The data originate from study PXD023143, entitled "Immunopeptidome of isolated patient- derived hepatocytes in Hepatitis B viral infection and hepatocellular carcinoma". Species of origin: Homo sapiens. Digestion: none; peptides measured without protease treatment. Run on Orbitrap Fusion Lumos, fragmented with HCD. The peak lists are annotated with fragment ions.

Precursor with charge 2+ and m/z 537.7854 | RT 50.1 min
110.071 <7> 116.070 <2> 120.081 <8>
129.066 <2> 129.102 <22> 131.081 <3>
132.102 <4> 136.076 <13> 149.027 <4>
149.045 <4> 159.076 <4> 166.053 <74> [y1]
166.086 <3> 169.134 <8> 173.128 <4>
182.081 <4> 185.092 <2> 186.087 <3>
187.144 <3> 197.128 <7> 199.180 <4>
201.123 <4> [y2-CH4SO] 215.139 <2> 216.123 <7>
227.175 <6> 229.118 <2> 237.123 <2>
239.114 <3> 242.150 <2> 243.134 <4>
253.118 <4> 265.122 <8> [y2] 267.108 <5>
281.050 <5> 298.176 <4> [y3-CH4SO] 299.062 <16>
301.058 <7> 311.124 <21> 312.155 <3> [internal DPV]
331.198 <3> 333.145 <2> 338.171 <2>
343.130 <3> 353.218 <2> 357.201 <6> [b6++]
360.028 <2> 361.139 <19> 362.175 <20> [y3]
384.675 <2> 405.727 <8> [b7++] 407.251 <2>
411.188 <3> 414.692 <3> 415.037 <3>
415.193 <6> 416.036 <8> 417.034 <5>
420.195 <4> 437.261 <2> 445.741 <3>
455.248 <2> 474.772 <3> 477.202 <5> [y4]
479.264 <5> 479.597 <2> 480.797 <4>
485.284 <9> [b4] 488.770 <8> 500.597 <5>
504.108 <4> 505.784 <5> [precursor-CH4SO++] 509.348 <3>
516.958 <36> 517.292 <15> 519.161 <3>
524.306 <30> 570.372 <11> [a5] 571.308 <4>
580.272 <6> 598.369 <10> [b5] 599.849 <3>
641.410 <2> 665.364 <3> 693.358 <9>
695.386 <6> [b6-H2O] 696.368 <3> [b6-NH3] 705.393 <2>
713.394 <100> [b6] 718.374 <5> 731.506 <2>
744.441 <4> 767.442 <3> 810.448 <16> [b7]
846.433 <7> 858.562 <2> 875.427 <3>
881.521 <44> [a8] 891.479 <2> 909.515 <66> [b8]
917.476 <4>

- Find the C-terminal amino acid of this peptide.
  Methionine, written M.

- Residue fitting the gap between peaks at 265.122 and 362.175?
  They sit 97.053 apart, and that matches proline (P) (residue mass 97.053).

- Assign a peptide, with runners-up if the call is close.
  SRLQIDPVM[Oxidation]
Estimated confidence: very high
Other candidates: none found

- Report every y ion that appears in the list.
  y1, y2, y3 and y4.

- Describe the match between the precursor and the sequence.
  Taking 537.7842 as the calculated m/z, the error equals +2.2 ppm.